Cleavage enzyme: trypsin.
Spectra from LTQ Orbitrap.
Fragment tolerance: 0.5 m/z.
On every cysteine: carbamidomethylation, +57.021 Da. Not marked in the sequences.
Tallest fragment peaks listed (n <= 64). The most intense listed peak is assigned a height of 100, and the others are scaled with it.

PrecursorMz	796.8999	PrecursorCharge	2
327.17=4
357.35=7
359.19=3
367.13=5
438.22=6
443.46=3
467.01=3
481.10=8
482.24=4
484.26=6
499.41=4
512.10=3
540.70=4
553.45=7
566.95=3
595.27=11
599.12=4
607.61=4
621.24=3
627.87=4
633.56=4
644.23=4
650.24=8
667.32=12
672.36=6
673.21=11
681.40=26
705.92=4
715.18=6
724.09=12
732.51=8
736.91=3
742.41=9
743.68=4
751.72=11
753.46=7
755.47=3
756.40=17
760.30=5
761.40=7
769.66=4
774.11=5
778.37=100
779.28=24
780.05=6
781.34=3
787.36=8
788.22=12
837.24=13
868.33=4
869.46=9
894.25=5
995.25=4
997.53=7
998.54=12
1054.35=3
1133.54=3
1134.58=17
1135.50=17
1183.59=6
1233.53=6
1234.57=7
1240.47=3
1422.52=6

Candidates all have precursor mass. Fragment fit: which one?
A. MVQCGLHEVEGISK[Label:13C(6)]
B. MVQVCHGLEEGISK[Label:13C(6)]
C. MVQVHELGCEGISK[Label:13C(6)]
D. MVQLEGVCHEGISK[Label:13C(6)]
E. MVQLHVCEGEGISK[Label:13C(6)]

C, MVQVHELGCEGISK[Label:13C(6)]. The counts of b and y ions that match are 7 for A, 10 for B, 16 for C, 7 for D and 11 for E.

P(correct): 99%
Fragment matches:
359.19 → b3
595.27 → b5
681.40 → y6-H2O
724.09 → b6
756.40 → y7
837.24 → b7
869.46 → y8
894.25 → b8
998.54 → y9
1054.35 → b9
1183.59 → b10
1234.57 → y11
1240.47 → b11
1422.52 → b13-H2O